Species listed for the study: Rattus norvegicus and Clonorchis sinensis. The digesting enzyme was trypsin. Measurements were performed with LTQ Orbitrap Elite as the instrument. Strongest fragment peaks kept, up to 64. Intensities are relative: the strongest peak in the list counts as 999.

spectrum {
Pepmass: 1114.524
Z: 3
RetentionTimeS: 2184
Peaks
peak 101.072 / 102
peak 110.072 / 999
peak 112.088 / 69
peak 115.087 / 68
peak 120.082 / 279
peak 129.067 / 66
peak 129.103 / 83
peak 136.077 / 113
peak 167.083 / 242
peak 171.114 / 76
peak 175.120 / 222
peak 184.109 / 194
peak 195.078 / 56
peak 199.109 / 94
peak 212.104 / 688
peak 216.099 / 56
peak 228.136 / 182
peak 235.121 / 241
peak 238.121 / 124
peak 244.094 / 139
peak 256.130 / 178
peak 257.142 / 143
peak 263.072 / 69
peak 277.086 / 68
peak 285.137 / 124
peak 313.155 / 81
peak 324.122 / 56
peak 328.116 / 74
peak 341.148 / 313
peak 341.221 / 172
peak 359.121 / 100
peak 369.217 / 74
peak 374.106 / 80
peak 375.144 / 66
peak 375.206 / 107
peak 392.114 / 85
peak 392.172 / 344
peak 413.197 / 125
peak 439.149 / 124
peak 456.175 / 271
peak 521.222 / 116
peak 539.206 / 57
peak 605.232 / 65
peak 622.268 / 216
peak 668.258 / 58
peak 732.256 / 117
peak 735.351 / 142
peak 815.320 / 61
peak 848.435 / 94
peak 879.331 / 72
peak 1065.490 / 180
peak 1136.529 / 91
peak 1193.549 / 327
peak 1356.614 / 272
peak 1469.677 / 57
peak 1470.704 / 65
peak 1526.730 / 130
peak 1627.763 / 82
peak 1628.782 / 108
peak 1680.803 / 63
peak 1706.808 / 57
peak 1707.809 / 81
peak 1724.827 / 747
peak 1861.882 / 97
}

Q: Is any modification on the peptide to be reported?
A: Yes, namely oxidation on M8, carbamidomethylation on C23 and carbamidomethylation on C29.

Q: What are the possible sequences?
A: AGVPNEDM[+15.9949]EFVQFHPTGIYGAGC[+57.0215]LITEGC[+57.0215]R
Posterior probability: 0.98

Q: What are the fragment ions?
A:
- y1, 175.120
- y3, 392.172
- y4, 521.222
- y5, 622.268
- y6, 735.351
- y7, 848.435
- y9, 1065.490
- y10, 1136.529
- y11, 1193.549
- y12, 1356.614
- y14, 1526.730
- y15, 1627.763
- y16, 1724.827
- y17, 1861.882
- b2, 129.067
- b3, 228.136
- y3-NH3, 375.144
- y5-NH3, 605.232
- y16-H2O, 1706.808
- y16-NH3, 1707.809
- a2, 101.072
- int(GI), 171.114
- int(PN-CO), 184.109
- int(PT), 199.109
- int(PN), 212.104
- int(NE-CO), 216.099
- int(HP), 235.121
- int(PTG-H2O), 238.121
- int(NE), 244.094
- int(PTG), 256.130
- int(FH-CO), 257.142
- int(DM[+15.9949]), 263.072
- int(M[+15.9949]E), 277.086
- int(FH), 285.137
- int(PNE), 341.148
- int(NED), 359.121
- int(PTGI), 369.217
- int(EDM[+15.9949]-H2O), 374.106
- int(FVQ), 375.206
- int(EDM[+15.9949]), 392.114
- int(QFH), 413.197
- int(PNED), 456.175
- int(PNEDM[+15.9949]E), 732.256
- immonium H, 110.072
- immonium R-NH3, 112.088
- immonium F, 120.082
- immonium Y, 136.077

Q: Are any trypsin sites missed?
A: Zero.

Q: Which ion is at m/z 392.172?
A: m/z 392.172 is identified as y3, representing the last 3 residues (GCR), charge 1+.

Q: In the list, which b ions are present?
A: b2 and b3.

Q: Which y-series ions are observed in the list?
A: y1, y3, y4, y5, y6, y7, y9, y10, y11, y12, y14, y15, y16 and y17.